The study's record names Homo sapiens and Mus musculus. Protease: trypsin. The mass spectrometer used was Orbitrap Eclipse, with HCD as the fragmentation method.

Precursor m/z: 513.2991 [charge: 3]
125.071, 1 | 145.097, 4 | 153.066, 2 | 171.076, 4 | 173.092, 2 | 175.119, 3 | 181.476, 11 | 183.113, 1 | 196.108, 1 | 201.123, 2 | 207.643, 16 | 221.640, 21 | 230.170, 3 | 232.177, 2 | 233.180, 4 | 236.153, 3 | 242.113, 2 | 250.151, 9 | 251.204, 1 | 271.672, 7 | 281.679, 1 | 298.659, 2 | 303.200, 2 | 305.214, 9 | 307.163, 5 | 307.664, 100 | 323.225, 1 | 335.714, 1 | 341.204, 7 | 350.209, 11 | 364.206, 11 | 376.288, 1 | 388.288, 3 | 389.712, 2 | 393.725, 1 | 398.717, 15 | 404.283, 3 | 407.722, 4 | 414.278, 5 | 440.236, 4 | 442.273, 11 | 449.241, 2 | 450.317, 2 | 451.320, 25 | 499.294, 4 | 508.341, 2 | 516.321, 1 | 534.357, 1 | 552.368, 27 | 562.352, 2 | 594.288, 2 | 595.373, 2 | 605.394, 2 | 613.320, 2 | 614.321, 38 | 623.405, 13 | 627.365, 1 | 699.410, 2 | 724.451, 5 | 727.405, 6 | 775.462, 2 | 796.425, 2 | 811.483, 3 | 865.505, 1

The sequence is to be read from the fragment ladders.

Precursor neutral mass is 1536.875 Da (m/z 513.2991, charge state 3+).

y series from the C-terminal end, starting value H2O + H+ (19.018):
y1 451.320: +432.302 = K(+304.21)
y2 552.368: +101.048 = T
y3 623.405: +71.037 = A
y4 724.451: +101.046 = T
y5 811.483: +87.032 = S
Difference between MH+ and the last y ion: 726.40 = an open gap

Start at 1.007 (a proton) and follow the b series from the N-terminus:
b1 442.273: +441.266 = H with the terminal +304.21
b2 499.294: +57.021 = G
b3 614.321: +115.027 = D
b4 727.405: +113.084 = L/I

The spectrum matches (tmtpro)-HGDLSTATK(tmtpro), whose calculated mass is 1536.876 Da. The mass differences alone cannot distinguish L from I.

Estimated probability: 99%
Matched peaks:
451.320  y1
552.368  y2
623.405  y3
724.451  y4
811.483  y5
442.273  b1
221.640  b1++
499.294  b2
250.151  b2++
614.321  b3
307.664  b3++
727.405  b4
364.206  b4++
407.722  b5++
534.357  y2-H2O
605.394  y3-H2O
303.200  y3-H2O++
298.659  b3-H2O++
796.425  b5-H2O
398.717  b5-H2O++
449.241  b6-H2O++
414.278  a1
699.410  a4
145.097  int(TA-CO)
173.092  int(TA)
183.113  int(LS-H2O)
201.123  int(LS)
305.214  cleaved tag